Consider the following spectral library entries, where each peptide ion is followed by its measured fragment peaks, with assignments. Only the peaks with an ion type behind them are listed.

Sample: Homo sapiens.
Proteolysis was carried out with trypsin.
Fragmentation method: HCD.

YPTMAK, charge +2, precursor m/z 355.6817
547.293: I = 57 = y5, 529.282: I = 9 = y5-H2O, 450.239: I = 29 = y4, 432.228: I = 3 = y4-H2O,
401.186: I = 9 = PTMA internal, 349.191: I = 14 = y3, 330.149: I = 8 = PTM internal, 312.138: I = 7 = PTM-H2O internal,
304.133: I = 2 = TMA internal, 274.150: I = 41 = y5^2, 261.124: I = 4 = b2, 233.129: I = 5 = a2,
233.096: I = 4 = TM internal, 218.151: I = 16 = y2, 205.101: I = 1 = TM-CO internal, 201.124: I = 2 = y2-NH3,
200.140: I = 3 = y2-H2O, 199.108: I = 5 = PT internal, 181.098: I = 5 = PT-H2O internal, 171.114: I = 3 = PT-CO internal,
147.113: I = 10 = y1, 136.076: I = 100 = Y immonium, 130.087: I = 4 = y1-NH3, 129.103: I = 10 = y1-H2O
Est. probability: 0.99